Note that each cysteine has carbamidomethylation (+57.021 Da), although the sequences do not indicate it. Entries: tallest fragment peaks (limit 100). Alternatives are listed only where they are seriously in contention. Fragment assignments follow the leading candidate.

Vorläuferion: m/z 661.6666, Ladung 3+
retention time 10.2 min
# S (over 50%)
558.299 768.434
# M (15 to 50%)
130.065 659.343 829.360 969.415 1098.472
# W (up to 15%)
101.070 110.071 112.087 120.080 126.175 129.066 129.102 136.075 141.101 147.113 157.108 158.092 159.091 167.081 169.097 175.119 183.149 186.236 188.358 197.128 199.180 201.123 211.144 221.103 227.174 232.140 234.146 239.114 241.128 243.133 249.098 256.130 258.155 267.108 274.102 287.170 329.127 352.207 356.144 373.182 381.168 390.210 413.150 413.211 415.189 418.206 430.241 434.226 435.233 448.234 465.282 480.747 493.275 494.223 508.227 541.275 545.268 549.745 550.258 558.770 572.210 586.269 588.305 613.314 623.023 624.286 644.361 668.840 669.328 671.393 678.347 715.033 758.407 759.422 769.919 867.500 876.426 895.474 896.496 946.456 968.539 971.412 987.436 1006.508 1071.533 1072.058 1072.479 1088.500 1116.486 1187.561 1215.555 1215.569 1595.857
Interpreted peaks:
175.119,y1 +R
232.140,y2 +G
390.210,y4 +SA
558.299,y6 +PA
768.434,y8 +PL
867.500,y9 +V
968.539,y10 +T
258.155,b2 +TR
586.269,b5 +PAC
829.360,b7 +QD
415.189,b7++
508.227,b8++ +W
1116.486,b9 +T
1215.555,b10 +V
876.426,b16++
157.108,y1-H2O
158.092,y1-NH3
373.182,y4-NH3
541.275,y6-NH3
241.128,b2-NH3
1098.472,b9-H2O
549.745,b9-H2O++
1187.561,a10
129.066,internal-AG
141.101,internal-PA-CO
169.097,internal-PA
183.149,internal-PL-CO
197.128,internal-VP
201.123,internal-TV
211.144,internal-PL
256.130,internal-PAS
329.127,internal-PAC
572.210,internal-PACQD
101.070,imm(Q)
112.087,imm(R-NH3)
159.091,imm(W)
Ranked matches:
- TRPACQDWTVPLPASAGR (confident, 99%)
PTMs: only the fixed ones | Elemental formula: C85H135N27O26S | Monoisotopic mass: 1981.9792 Da | Bond coverage: 10 of 17 | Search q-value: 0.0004 | Measured neutral mass: 1981.978 Da | Order not shown by the fragments: T1-R2, P3-C5, Q6-D7, P11-L12, P13-A14, S15-A16

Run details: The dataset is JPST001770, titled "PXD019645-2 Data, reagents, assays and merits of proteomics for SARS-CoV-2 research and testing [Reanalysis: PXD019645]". Digestion protease: trypsin. These spectra were measured on Orbitrap Fusion Lumos.